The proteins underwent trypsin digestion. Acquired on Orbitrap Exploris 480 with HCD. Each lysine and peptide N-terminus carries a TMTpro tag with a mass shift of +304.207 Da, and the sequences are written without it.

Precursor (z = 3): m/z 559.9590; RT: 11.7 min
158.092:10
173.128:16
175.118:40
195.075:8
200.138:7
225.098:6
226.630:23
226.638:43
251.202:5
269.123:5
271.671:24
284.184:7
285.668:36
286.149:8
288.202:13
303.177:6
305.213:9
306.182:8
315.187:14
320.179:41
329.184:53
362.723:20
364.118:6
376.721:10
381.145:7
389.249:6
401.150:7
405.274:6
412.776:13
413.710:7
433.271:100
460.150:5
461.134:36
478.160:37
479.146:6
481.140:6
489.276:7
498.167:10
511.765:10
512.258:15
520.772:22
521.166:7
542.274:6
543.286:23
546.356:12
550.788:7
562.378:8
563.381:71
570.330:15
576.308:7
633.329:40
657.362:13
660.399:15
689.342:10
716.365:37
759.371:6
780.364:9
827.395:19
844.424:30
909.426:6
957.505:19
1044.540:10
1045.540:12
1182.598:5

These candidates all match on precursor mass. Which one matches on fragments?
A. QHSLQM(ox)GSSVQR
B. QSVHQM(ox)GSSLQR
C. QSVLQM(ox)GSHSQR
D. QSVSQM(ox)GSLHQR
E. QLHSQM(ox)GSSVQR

Option: A; peptide: QHSLQM(ox)GSSVQR. The counts of b and y ions that match are 12 for A, 3 for B, 3 for C, 4 for D and 9 for E.

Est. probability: 99%
Assigned peaks:
b_1: 433.271
b_3++: 329.184
b_3-H2O++: 320.179
y_6: 633.329
y_1: 175.118
y_7-CH4SO: 716.365
b_2++: 285.668
y_8-CH4SO: 844.424
y_9-CH4SO: 957.505
b_2: 570.330
b_3: 657.362
b_6: 1045.540
y_1-NH3: 158.092
b_4-H2O++: 376.721
y_10-CH4SO: 1044.540
y_7: 780.364
cleaved tag: 305.213
y_2-NH3: 286.149
y_5: 576.308
y_4: 489.276
y_2: 303.177
a_1: 405.274